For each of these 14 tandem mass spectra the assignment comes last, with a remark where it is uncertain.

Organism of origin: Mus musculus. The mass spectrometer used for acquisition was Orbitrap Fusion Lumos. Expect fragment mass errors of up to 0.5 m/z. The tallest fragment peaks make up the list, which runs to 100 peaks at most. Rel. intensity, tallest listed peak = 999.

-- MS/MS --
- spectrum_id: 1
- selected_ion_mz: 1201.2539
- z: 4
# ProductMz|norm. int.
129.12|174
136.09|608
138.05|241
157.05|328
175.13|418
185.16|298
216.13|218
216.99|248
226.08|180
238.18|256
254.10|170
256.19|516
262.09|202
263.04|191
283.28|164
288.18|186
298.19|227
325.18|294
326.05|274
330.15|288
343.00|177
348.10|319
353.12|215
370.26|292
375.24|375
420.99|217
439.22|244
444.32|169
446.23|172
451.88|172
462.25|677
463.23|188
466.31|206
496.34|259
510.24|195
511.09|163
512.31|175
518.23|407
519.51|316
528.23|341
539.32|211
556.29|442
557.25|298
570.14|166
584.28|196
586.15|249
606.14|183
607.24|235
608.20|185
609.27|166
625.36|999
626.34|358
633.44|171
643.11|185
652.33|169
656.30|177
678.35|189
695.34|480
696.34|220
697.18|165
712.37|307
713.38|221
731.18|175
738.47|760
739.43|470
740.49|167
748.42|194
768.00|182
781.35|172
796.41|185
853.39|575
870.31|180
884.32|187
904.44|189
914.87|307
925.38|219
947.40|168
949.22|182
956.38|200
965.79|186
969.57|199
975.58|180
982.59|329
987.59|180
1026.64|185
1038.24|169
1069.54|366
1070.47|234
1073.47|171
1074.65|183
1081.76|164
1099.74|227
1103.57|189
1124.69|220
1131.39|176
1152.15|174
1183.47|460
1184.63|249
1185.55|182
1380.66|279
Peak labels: none
First choice: not identified

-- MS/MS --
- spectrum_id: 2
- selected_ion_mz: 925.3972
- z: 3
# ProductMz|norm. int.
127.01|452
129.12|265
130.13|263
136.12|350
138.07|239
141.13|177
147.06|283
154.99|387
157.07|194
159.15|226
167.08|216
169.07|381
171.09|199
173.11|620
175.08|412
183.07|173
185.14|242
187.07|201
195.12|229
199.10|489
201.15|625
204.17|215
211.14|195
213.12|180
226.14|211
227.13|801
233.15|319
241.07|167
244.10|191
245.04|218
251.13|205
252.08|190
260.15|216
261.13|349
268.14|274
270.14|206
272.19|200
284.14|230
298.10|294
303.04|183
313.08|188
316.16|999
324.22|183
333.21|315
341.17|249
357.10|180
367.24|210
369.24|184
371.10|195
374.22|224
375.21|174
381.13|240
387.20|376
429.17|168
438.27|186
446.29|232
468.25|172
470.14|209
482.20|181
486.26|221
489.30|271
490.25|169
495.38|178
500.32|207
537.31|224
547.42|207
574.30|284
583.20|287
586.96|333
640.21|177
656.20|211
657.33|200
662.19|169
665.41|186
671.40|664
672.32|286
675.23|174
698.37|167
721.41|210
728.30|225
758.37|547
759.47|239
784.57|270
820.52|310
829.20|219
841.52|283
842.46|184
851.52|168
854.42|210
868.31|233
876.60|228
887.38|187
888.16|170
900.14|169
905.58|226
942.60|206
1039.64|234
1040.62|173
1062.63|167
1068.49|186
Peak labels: none
First choice: unassigned

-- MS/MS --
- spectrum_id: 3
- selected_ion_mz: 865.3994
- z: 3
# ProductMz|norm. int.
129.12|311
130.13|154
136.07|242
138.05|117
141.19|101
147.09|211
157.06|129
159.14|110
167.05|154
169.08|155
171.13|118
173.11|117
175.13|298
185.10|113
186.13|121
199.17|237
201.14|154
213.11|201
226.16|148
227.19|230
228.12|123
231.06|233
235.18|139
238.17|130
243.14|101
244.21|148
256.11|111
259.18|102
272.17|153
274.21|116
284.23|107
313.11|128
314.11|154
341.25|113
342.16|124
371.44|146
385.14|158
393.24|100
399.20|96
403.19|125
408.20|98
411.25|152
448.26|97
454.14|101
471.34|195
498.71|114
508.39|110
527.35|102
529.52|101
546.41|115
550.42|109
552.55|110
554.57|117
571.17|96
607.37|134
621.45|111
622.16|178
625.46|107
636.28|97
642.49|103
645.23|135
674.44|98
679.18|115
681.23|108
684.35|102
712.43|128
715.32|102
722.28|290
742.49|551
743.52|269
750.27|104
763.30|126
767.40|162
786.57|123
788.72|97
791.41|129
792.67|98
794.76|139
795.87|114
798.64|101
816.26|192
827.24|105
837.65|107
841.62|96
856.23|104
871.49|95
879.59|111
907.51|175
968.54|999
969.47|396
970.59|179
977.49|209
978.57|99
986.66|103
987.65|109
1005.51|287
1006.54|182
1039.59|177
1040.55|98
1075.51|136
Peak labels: none
First choice: no confident match

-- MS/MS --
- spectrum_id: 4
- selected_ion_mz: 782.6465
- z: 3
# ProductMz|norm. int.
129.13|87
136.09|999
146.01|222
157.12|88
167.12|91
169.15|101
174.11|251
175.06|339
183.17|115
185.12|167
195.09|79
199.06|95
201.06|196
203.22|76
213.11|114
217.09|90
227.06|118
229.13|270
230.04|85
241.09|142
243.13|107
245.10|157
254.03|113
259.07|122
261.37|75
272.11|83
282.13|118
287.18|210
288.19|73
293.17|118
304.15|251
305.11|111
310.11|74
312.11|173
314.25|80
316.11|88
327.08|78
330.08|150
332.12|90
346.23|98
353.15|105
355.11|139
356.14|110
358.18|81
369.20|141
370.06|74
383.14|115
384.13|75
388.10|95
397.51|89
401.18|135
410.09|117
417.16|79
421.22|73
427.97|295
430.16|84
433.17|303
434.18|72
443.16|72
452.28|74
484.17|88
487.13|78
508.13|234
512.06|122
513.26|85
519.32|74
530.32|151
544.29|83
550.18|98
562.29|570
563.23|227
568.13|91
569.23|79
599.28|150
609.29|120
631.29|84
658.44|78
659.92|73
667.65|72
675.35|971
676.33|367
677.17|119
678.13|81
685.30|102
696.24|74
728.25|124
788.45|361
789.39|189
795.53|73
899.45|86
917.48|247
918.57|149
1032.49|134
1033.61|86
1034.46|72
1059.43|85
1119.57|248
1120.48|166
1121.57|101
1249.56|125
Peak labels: 146.01 is a1; 157.12 is y1-H2O; 174.11 is b1; 175.06 is y1; 217.09 is y3(2+); 287.18 is b2; 304.15 is y2; 433.17 is y3; 434.18 is y3+i; 544.29 is y4-H2O; 550.18 is b9(2+); 562.29 is y4; 563.23 is y4+i; 675.35 is y5; 676.33 is y5+i; 788.45 is y6; 789.39 is y6+i; 899.45 is y7-H2O; 917.48 is y7; 918.57 is y7+i; 1032.49 is y8; 1033.61 is y8+i; 1119.57 is y9; 1120.48 is y9+i
First choice: (ac)-MLDPS(ph)SSEEESDEILEEER
Confidence in the match: 40%
Next best: (ac)-MLDPSS(ph)SEEESDEILEEER, 30%; (ac)-MLDPSSS(ph)EEESDEILEEER, 25%

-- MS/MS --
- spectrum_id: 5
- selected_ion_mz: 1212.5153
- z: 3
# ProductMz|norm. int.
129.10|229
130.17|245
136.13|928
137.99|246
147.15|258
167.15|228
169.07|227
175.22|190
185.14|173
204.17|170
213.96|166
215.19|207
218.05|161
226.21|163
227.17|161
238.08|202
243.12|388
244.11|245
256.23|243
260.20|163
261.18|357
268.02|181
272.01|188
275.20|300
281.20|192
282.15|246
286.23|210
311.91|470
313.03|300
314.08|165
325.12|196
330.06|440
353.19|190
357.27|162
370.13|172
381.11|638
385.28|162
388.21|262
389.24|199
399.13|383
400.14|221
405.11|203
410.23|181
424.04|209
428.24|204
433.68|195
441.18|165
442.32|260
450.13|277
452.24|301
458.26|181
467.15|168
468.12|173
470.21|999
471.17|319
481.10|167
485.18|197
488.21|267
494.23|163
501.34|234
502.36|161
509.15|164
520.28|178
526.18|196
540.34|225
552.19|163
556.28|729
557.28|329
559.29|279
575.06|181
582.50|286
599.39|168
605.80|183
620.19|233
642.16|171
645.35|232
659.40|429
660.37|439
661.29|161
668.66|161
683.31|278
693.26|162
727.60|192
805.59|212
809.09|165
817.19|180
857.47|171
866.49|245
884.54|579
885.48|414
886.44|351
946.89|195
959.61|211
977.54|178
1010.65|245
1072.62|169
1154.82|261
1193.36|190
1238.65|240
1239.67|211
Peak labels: none
First choice: no reliable match

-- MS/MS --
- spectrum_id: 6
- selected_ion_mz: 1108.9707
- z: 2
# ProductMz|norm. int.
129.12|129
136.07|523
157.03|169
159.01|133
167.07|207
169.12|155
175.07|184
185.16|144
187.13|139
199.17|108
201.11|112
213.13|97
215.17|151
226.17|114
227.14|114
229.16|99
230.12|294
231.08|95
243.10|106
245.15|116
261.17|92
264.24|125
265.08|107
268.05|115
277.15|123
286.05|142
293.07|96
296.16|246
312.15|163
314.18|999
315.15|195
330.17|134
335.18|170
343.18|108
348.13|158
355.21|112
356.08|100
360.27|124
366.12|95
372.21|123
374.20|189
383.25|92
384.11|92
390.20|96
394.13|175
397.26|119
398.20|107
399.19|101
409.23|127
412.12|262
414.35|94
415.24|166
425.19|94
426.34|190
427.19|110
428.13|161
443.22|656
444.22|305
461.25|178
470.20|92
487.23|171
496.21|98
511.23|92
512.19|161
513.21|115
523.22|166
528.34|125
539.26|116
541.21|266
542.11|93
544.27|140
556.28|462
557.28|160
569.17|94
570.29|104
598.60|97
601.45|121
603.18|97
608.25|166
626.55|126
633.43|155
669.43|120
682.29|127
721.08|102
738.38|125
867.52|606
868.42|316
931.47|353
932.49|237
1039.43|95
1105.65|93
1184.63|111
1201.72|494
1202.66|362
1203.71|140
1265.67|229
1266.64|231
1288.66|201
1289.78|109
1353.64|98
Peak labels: 167.07 is b2-H3PO4; 175.07 is y1; 265.08 is b2; 314.18 is b3-H3PO4; 343.18 is y3-NH3; 360.27 is y3; 394.13 is b3-H2O; 412.12 is b3; 443.22 is b4-H3PO4; 461.25 is y4; 523.22 is b4-H2O; 541.21 is b4; 542.11 is b4+i; 556.28 is b5-H3PO4; 557.28 is b5-H3PO4+i; 608.25 is y5; 669.43 is b6-H3PO4; 682.29 is y12(2+); 931.47 is y8; 932.49 is y8+i; 1265.67 is y12-H3PO4; 1266.64 is y11
First choice: S(ph)PFEIISPPAS(ph)PPEM(ox)TGQR
Confidence in the match: 98%
Molecular formula: C90H143N23O36P2S
Theoretical neutral mass: 2215.9262 Da
Explained intensity: 32%

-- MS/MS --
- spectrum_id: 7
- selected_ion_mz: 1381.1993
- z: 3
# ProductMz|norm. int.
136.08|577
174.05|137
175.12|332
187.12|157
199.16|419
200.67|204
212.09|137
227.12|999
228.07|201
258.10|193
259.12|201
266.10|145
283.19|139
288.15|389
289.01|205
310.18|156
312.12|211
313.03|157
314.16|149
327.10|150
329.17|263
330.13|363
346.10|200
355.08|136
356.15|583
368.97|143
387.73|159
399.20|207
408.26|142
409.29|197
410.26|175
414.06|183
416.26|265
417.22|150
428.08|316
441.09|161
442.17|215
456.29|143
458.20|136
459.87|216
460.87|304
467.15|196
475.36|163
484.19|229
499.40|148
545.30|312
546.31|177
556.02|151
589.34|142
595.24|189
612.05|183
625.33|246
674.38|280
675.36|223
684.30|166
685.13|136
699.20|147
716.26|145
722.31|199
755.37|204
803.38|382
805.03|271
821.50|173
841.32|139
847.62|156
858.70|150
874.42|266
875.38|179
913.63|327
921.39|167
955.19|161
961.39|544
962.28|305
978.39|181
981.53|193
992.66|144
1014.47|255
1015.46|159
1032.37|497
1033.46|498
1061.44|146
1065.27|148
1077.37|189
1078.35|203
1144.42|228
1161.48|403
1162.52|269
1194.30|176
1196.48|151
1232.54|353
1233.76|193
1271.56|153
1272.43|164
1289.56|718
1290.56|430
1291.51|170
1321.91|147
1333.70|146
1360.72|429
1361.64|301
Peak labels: none
First choice: unidentified

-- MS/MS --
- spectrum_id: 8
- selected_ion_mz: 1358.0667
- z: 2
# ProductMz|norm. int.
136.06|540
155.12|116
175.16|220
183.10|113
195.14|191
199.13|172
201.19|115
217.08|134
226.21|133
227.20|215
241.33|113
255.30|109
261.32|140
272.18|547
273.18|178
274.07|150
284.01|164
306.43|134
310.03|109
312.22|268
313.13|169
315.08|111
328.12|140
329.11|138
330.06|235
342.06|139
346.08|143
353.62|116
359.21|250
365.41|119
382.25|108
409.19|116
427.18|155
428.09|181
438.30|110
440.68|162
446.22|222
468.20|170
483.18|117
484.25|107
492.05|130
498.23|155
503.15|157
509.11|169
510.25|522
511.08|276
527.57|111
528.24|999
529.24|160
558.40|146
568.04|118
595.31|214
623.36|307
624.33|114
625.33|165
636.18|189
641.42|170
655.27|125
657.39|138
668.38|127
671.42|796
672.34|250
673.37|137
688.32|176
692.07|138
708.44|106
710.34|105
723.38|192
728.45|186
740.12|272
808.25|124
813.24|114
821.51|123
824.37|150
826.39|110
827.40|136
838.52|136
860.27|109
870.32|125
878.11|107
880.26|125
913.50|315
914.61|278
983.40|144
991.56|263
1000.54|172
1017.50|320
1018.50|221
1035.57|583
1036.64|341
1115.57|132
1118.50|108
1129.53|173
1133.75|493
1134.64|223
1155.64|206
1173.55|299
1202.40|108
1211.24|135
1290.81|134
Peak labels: 155.12 is a2; 175.16 is y1; 183.10 is b2; 272.18 is y2; 312.22 is b3; 359.21 is y3; 409.19 is b4-H2O; 427.18 is b4; 446.22 is y4; 510.25 is b5-H2O; 528.24 is b5; 529.24 is b5+i; 623.36 is b6-H2O; 641.42 is b6; 671.42 is y6; 672.34 is y6+i; 710.34 is b7-H2O; 728.45 is b7; 824.37 is b8-H2O; 838.52 is y7; 913.50 is b9; 983.40 is b10-NH3; 1000.54 is b10; 1035.57 is y10-H3PO4; 1036.64 is y10-H3PO4+i; 1115.57 is y10-H2O; 1133.75 is y10; 1134.64 is y10+i
First choice: (pyro)-QAEDTISNASSQLSS(ph)PPTS(ph)PQSSPR
Confidence in the match: 90%
Next best: (pyro)-QAEDTISNASSQLS(ph)SPPTS(ph)PQSSPR, 5%
Molecular formula: C104H169N31O50P2
Theoretical neutral mass: 2714.1110 Da
Explained intensity: 42%

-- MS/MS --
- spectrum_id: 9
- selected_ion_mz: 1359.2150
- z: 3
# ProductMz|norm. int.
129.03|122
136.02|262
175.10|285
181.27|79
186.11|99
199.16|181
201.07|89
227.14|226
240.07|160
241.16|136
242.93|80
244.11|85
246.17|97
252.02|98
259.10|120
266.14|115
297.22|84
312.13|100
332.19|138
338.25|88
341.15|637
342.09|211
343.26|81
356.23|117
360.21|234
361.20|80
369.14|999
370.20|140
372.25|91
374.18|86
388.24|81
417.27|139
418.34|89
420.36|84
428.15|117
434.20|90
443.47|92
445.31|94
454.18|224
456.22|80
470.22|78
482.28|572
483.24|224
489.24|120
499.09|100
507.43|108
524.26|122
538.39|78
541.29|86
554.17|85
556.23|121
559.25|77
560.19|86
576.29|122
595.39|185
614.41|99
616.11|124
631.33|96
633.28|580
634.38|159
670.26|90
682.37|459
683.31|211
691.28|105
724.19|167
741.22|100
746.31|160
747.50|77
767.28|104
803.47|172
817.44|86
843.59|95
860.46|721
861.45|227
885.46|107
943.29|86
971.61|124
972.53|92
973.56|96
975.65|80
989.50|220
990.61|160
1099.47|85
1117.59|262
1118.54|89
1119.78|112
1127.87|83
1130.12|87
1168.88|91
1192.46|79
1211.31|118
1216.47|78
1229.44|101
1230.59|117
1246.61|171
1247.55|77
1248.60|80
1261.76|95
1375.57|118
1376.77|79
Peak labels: none
First choice: unknown

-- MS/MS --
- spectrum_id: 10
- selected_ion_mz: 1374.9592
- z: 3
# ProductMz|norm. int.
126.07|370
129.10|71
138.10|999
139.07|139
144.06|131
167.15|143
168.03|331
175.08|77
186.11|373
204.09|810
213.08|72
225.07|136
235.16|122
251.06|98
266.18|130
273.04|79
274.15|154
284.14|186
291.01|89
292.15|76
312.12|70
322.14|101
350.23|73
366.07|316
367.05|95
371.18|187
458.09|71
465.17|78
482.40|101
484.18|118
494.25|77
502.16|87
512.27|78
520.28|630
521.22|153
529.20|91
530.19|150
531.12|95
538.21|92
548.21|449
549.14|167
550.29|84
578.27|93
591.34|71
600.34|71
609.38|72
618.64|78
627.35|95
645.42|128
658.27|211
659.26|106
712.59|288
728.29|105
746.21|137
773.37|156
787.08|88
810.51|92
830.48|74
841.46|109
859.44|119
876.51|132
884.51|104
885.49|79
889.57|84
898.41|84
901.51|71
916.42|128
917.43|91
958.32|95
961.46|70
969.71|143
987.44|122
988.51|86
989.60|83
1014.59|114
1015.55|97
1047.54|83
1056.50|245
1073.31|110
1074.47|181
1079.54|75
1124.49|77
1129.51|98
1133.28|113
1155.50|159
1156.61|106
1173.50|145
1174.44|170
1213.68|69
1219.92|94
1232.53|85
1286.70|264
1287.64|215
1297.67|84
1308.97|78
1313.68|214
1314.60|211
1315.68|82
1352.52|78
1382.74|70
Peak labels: none
First choice: no confident match

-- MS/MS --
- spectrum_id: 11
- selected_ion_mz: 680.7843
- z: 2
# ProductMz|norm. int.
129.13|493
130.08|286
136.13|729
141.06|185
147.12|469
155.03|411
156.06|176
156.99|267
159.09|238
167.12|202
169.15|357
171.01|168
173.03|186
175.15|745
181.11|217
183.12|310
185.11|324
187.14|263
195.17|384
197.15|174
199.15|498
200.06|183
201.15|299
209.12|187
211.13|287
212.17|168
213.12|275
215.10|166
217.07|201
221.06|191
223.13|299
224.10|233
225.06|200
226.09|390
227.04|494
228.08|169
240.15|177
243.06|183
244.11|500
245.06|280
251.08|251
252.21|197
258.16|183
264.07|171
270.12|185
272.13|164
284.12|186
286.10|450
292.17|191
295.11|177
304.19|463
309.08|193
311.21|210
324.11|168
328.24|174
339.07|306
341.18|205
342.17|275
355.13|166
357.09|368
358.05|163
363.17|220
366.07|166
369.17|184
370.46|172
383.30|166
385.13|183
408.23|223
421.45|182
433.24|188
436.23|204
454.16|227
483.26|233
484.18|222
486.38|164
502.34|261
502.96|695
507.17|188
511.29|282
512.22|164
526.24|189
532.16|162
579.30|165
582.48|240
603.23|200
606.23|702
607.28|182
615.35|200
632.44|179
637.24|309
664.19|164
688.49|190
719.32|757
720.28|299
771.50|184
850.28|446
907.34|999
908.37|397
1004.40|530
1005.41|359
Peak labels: 175.15 is y1; 185.11 is a2; 213.12 is b2; 258.16 is y2-H2O; 270.12 is b3; 339.07 is b4-H2O; 357.09 is b4; 363.17 is y3; 436.23 is b5-H2O; 454.16 is b5; 502.96 is y8(2+); 511.29 is b6; 606.23 is y4; 607.28 is y4+i; 719.32 is y5; 720.28 is y5+i; 850.28 is y6; 907.34 is y7; 908.37 is y7+i; 1004.40 is y8; 1005.41 is y8+i
First choice: (-nh3)-QTGSPGMIY(ph)STR
Confidence in the match: 99%
Molecular formula: C54H86N15O22PS
Theoretical neutral mass: 1359.5530 Da
Explained intensity: 31%

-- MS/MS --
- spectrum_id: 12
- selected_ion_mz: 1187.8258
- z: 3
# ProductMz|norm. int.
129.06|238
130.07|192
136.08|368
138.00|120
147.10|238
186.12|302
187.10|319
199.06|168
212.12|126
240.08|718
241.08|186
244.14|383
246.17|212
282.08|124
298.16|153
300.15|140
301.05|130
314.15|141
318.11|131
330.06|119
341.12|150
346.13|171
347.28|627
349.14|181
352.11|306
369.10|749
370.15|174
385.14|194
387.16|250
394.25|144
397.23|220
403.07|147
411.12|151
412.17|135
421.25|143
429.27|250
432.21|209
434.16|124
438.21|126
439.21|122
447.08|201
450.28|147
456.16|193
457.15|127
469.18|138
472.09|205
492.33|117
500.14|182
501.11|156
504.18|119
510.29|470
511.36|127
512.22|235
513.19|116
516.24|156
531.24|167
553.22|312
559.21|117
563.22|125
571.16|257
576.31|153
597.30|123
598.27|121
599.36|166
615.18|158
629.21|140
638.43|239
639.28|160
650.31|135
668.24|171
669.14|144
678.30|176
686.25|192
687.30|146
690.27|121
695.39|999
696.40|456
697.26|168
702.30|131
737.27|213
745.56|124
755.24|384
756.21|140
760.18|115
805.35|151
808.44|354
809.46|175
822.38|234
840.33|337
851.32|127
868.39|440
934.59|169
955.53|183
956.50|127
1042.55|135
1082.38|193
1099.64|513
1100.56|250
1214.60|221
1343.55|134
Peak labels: 129.06 is y1-H2O; 136.08 is Y immonium; 147.10 is y1; 212.12 is a2; 240.08 is b2; 246.17 is y2; 341.12 is a3; 347.28 is y3; 352.11 is b3-NH3; 369.10 is b3; 370.15 is b3+i; 438.21 is b4-H2O; 456.16 is b4; 510.29 is y4; 511.36 is y4+i; 553.22 is b5-H2O; 571.16 is b5; 638.43 is y5; 668.24 is b6-H2O; 678.30 is y6-NH3; 686.25 is b6; 695.39 is y6; 696.40 is y6+i; 755.24 is b7-H2O; 808.44 is y7; 809.46 is y7+i; 868.39 is b8-H2O; 955.53 is y8; 956.50 is y8+i; 1042.55 is y9; 1082.38 is b10-H2O; 1099.64 is y10; 1100.56 is y10+i; 1214.60 is y11; 1343.55 is y12 or b11
First choice: (pyro)-QQESDDSLVDY(ph)GEGGEGQFNEDGSFIGQYTVK
Confidence in the match: 70%
Next best: (pyro)-QQESDDS(ph)LVDYGEGGEGQFNEDGSFIGQYTVK, 25%

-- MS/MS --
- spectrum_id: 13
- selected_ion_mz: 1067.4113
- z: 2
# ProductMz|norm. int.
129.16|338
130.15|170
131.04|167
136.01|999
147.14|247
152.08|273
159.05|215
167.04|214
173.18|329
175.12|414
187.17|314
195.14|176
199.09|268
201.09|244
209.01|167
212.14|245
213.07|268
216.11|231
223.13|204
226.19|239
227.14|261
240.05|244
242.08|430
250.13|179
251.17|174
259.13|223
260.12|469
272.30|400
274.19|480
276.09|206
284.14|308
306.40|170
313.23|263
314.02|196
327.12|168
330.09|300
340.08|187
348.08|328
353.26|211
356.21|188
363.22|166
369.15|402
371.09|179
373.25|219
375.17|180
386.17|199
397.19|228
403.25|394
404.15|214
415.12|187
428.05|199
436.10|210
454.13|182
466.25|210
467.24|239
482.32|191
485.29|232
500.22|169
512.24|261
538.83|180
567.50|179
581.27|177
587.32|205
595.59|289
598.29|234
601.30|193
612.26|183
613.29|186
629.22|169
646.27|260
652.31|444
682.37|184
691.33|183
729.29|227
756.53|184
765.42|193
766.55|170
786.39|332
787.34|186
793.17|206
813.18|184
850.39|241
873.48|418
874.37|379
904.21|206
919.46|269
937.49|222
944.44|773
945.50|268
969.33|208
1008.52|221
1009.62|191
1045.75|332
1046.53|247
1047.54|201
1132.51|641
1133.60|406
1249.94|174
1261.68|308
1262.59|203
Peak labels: none
First choice: none found

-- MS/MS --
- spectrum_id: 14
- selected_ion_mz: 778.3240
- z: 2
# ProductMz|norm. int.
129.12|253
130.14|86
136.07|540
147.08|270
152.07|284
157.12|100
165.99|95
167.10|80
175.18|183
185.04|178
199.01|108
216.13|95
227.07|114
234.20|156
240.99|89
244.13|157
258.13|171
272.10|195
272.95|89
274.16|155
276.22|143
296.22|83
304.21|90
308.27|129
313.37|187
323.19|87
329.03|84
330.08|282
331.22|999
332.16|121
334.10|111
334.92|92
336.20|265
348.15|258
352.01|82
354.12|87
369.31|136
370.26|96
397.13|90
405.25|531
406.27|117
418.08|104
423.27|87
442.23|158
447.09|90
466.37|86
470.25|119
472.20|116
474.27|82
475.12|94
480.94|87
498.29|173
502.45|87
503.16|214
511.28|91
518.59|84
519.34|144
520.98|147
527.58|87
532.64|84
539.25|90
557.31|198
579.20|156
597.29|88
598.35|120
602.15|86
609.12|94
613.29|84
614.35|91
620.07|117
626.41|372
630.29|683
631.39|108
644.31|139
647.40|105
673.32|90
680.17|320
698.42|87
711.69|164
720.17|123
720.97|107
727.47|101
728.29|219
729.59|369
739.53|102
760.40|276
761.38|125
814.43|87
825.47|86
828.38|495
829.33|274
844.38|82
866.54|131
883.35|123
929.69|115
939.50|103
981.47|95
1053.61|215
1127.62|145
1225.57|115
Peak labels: 129.12 is y1-H2O; 147.08 is y1; 199.01 is b2; 216.13 is y2-H2O; 234.20 is y2; 331.22 is y3; 336.20 is b3; 405.25 is b4-H3PO4; 406.27 is b4-H3PO4+i; 442.23 is y4-H2O; 475.12 is a4; 503.16 is b4; 557.31 is y5; 630.29 is b6-H3PO4; 631.39 is b6-H3PO4+i; 644.31 is y6; 728.29 is b6; 729.59 is parent-H3PO4(2+); 814.43 is b8-H3PO4; 828.38 is y8; 829.33 is y8+i; 939.50 is y9-NH3; 1053.61 is y10; 1225.57 is b11
First choice: (pyro)-QSHS(ph)PQPSSPEPSK
Confidence in the match: 98%
Molecular formula: C62H95N18O27P
Theoretical neutral mass: 1554.6352 Da
Explained intensity: 38%